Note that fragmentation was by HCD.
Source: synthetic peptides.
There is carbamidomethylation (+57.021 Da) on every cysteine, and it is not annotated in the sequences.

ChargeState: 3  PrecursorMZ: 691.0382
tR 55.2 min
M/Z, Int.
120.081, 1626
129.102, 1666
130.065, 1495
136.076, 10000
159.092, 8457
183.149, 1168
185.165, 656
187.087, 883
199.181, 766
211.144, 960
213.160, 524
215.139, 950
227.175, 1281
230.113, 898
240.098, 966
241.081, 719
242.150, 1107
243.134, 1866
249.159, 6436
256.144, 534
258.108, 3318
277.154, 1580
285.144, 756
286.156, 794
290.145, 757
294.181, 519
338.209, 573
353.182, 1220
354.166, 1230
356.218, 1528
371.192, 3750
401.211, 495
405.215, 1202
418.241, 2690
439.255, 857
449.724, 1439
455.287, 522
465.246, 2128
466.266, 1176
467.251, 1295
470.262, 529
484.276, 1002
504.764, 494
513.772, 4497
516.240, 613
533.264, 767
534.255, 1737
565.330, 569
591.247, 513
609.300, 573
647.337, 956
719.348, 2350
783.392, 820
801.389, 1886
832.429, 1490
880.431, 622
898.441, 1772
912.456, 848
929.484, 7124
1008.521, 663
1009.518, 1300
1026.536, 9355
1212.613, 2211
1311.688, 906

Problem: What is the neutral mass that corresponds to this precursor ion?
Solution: Using (m/z − 1.00728) × 3, the mass is 2070.093 Da.

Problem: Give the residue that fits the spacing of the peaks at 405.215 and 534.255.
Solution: A residue mass of 129.043, that of glutamate (E), matches the observed gap of 129.040.

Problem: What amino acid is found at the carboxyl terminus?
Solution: That is lysine (K).

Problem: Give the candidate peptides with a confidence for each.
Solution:
1. YLQEIIVWPPLWDRDK [0.99]

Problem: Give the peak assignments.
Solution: 418.24 y(3), 533.26 y(4), 719.35 y(5), 832.43 y(6), 929.48 y(7), 465.25 y(7)++, 1026.54 y(8), 513.77 y(8)++, 1212.61 y(9), 1311.69 y(10), 277.15 b(2), 405.22 b(3), 534.26 b(4), 647.34 b(5), 129.10 y(1)-H2O, 401.21 y(3)-NH3, 912.46 y(7)-NH3, 1008.52 y(8)-H2O, 1009.52 y(8)-NH3, 504.76 y(8)-H2O++, 516.24 b(4)-H2O, 249.16 a(2), 183.15 internal PL-CO, 185.17 internal IV-CO, 199.18 internal II-CO, 211.14 internal PL, 213.16 internal IV, 215.14 internal EI-CO, 227.18 internal II, 230.11 internal QE-CO, 240.10 internal QE-H2O, 242.15 internal LQ, 243.13 internal EI, 258.11 internal QE, 286.16 internal VW, 338.21 internal EII-H2O, 353.18 internal LQE-H2O, 356.22 internal EII, 371.19 internal LQE, 455.29 internal EIIV, 484.28 internal LQEI, 609.30 internal PPLWD, 136.08 Imm-Y, 159.09 Imm-W

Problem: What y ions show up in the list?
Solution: y3, y4, y5, y6, y7, y8, y9 and y10.

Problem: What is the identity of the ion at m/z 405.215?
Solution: m/z 405.215 = b(3); the first 3 residues (YLQ), charge 1+.